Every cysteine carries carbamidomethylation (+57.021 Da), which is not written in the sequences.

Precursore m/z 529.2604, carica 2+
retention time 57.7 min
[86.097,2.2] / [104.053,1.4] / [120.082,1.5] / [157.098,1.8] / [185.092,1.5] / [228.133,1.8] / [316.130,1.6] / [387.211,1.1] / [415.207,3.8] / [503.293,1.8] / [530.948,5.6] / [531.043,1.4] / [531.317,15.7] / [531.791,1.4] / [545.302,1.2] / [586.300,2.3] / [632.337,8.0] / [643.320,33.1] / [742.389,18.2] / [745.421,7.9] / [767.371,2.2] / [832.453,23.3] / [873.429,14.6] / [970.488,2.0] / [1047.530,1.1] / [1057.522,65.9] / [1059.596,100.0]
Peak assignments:
m/z 586.300: y4
m/z 643.320: y5
m/z 742.389: y6
m/z 873.429: y7
m/z 970.488: y8
m/z 185.092: b2
m/z 316.130: b3
m/z 415.207: b4
m/z 157.098: a2
m/z 104.053: Imm-M
m/z 120.082: Imm-F
First choice: SPMVGTFYR, near certain, 99%
PTMs: none
Formula: C48H72N12O13S
Mass error: -0.0 ppm
Cleavages seen: 5 of 8
Residues the ladder does not order: T6-R9

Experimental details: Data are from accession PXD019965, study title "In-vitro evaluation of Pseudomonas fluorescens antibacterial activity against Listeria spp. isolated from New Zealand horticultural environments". The sample material stems from Pseudomonas fluorescens. Digestion enzyme: trypsin. MS used: TripleTOF 6600.